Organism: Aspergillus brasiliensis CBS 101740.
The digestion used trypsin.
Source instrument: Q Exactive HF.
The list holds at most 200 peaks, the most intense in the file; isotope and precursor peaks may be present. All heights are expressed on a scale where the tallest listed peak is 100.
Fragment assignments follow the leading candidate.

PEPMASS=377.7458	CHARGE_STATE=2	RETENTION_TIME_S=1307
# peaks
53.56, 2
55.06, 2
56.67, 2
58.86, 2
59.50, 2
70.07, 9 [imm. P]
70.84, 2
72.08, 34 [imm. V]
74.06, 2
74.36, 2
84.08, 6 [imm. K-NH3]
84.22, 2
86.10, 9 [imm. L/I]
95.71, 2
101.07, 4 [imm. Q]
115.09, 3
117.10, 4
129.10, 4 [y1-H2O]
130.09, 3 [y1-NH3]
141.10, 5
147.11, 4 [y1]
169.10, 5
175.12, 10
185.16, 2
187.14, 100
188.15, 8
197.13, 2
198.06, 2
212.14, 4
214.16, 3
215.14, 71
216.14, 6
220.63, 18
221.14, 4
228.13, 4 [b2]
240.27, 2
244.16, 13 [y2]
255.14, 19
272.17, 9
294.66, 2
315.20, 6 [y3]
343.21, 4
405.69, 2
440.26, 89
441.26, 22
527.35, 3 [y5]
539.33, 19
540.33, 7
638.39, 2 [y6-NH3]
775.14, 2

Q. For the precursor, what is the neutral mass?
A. 753.477 Da, i.e. (m/z − 1.00728) × 2.

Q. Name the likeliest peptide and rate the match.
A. VQLVAPK
Chance of being right: 0.95
Also possible: nothing close

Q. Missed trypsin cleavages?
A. Zero missed sites.

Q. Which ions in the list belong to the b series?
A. b2.

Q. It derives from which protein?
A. Pyrimidine-specific carbamoyl phosphate synthase-aspartate carbamoyl transferase (ASPBRDRAFT_28713, A0A1L9UPP6), residues 2135 to 2141.

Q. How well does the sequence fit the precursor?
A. The error is +2.9 ppm relative to the theoretical m/z of 377.7447.